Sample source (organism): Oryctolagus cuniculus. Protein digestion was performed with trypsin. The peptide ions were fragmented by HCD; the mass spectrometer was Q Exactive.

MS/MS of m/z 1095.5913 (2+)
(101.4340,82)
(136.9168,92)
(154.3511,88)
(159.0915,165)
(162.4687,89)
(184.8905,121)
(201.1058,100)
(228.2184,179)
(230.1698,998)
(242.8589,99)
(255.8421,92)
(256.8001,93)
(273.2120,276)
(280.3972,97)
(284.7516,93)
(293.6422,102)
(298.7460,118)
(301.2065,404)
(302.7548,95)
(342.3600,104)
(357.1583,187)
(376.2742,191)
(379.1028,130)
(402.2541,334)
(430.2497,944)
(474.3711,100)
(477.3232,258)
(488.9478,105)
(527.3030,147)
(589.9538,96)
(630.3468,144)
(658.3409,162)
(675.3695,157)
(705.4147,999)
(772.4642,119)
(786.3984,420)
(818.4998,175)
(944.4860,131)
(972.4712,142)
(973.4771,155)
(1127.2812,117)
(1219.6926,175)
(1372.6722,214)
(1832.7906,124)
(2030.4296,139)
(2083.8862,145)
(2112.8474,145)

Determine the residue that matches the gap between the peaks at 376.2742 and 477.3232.
That is a gap of 101.0490, so it matches threonine (T) (residue mass 101.0477).

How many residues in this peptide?
15 amino acid residues.

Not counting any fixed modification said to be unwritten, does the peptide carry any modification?
Affirmative: a TMT 6/10/11-plex tag on the N-terminus and a TMT 6/10/11-plex tag on K15.

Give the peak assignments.
376.2742 [y1 +K[+229.1629]], 477.3232 [y2 +T], 705.4147 [y4 +PM], 818.4998 [y5 +L], 301.2065 [b1 +[+229.1629]-A], 430.2497 [b2 +E], 527.3030 [b3 +P], 658.3409 [b4 +M], 786.3984 [b5 +Q], 972.4712 [b6 +W], 1372.6722 [b10], 273.2120 [a1], 402.2541 [a2], 630.3468 [a4], 944.4860 [a6], 357.1583 [internal PMQ], 159.0915 [imm(W)], 230.1698 [whole tag], 973.4771 [b6 isotope]

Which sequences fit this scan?
[+229.1629]-AEPMQWASLELPMTK[+229.1629], probability 99%